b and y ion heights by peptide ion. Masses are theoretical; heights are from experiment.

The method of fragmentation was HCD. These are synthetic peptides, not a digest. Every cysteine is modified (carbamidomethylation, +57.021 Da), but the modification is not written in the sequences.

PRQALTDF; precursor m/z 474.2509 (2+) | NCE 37
166.086 100 y1
227.132 19 b4^2
254.161 31 b2
281.113 31 y2
334.198 2 b6^2
382.220 21 b3
453.257 83 b4
566.341 56 b5
667.389 15 b6
782.416 56 b7

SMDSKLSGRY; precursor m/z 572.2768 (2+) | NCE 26
182.081 10 y1
219.080 23 b2
334.107 29 b3
338.182 2 y2
362.211 6 y6^2
395.204 14 y3
405.727 42 y7^2
421.139 17 b4
463.241 72 y8^2
481.740 22 b9^2
482.236 80 y4
528.761 19 y9^2
549.234 14 b5
595.320 100 y5
662.318 23 b6
723.415 26 y6
749.350 6 b7
810.447 33 y7
925.474 55 y8

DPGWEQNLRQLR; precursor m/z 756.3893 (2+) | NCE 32
175.119 3 y1
464.278 2 y7^2
650.349 2 y10^2
698.876 100 y11^2

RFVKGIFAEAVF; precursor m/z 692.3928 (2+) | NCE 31
166.086 14 y1
265.155 21 y2
304.177 3 b2
336.192 2 y3
403.245 20 b3
424.761 4 b7^2
460.279 15 b8^2
524.801 31 b9^2
531.340 16 b4
560.319 100 b10^2
588.362 6 b5
609.853 32 b11^2
683.340 8 y6
701.446 18 b6
848.514 11 b7
919.551 11 b8
1048.594 18 b9
1119.631 23 b10
1218.699 4 b11

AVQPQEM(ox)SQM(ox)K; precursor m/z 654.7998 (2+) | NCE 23
147.113 1 y1
171.113 17 b2
294.148 2 y2
299.171 47 b3
505.718 48 y8^2
509.239 4 y4
569.747 43 y9^2
619.281 1 y10^2
656.274 3 y5
785.317 6 y6
1010.428 100 y8
1138.487 4 y9

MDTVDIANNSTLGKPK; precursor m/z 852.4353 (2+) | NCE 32
147.113 4 y1
244.166 52 y2
247.075 40 b2
348.122 54 b3
372.261 9 y3
429.282 20 y4
447.191 6 b4
515.288 4 y10^2
542.366 10 y5
562.218 37 b5
571.830 8 y11^2
629.344 8 y12^2
643.414 7 y6
675.302 6 b6
678.878 8 y13^2
729.402 12 y14^2
730.446 13 y7
746.339 4 b7
786.915 4 y15^2
844.489 13 y8
860.382 2 b8
958.532 44 y9
1029.569 100 y10
1142.653 30 y11
1257.680 68 y12
1356.748 11 y13
1457.796 3 y14
1572.823 2 y15

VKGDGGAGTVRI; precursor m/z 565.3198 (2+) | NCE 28
228.171 21 b2
285.192 2 b3
288.203 1 y2
400.219 9 b4
457.241 1 b5
499.773 5 b11^2
515.786 78 y11^2
545.341 7 y5
585.299 2 b7
616.378 3 y6
673.399 5 y7
730.421 23 y8
845.448 9 y9
902.469 100 y10
1030.564 2 y11

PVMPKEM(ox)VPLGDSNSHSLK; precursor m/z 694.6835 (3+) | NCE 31
147.113 19 y1
197.128 100 b2
260.197 5 y2
328.169 27 b3
347.229 12 y3
386.701 4 y7^2
415.201 11 b7^2
444.215 2 y8^2
464.735 19 b8^2
472.725 7 y9^2
484.288 6 y4
513.262 15 b9^2
529.267 8 y10^2
569.804 8 b10^2
571.320 8 y5
577.794 75 y11^2
598.314 2 b11^2
627.328 6 y12^2
682.359 8 b6
685.363 12 y6
699.344 5 b13^2
765.367 7 y14^2
772.395 24 y7
829.395 23 b7
877.941 73 y16^2
887.422 11 y8
928.463 33 b8
943.461 54 y17^2
944.443 77 y9
992.995 10 y18^2
1057.527 24 y10
1154.580 85 y11
1253.648 5 y12

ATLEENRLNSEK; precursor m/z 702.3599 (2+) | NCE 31
147.113 60 y1
173.092 45 b2
276.155 20 y2
286.176 7 b3
363.187 43 y3
407.706 2 b7^2
415.219 13 b4
430.733 6 y7^2
477.230 25 y4
495.254 13 y8^2
521.270 3 b9^2
544.261 5 b5
559.775 31 y9^2
564.786 7 b10^2
590.314 14 y5
616.318 100 y10^2
629.307 3 b11^2
666.841 71 y11^2
746.416 9 y6
814.405 21 b7
860.458 37 y7
927.489 22 b8
989.501 49 y8
1041.532 35 b9
1118.544 70 y9
1128.564 21 b10
1231.628 39 y10
1257.607 56 b11
1332.675 2 y11

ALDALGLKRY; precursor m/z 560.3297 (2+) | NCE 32
182.081 8 y1
185.128 26 b2
300.155 56 b3
318.695 4 y5^2
338.182 8 y2
371.193 32 b4
375.237 8 y6^2
410.756 23 y7^2
466.277 11 y3
468.269 36 y8^2
469.793 4 b9^2
484.277 2 b5
524.811 18 y9^2
541.298 2 b6
579.361 10 y4
636.383 100 y5
749.467 44 y6
820.504 32 y7
935.531 76 y8
1048.615 1 y9